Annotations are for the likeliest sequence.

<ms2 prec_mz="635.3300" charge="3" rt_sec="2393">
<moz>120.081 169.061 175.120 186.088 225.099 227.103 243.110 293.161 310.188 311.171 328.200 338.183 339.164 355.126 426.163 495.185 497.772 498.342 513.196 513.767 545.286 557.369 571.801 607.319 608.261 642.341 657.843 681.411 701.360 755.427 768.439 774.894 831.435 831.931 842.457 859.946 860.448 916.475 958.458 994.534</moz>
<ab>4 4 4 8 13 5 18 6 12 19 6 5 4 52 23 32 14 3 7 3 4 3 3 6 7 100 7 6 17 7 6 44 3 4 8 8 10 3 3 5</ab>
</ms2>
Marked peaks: {"175.12": "y1", "571.80": "y10 2+", "607.32": "y11 2+", "657.84": "y12 2+", "701.36": "y13 2+", "774.89": "y14 2+", "831.44": "y15 2+", "859.95": "y16 2+", "186.09": "b2", "243.11": "b3", "169.06": "b2-NH3", "225.10": "b3-H2O", "338.18": "b4-H2O", "339.16": "b4-NH3", "120.08": "imm(F)", "831.93": "y15 2+ 13C", "860.45": "y16 2+ 13C"}
Top hit: ANGIFSTAALPENAERSR (probable, 90%)
Formula: C80H130N26O28 | Error: +7.0 ppm | Cleavages seen: 8 of 17 | Taxon: Homo sapiens | Observed mass: 1902.968 Da | Order taken from the database: A1-N2, A9-S17

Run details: Sample source (organism): Homo sapiens. The digest was prepared with trypsin. These are HCD spectra.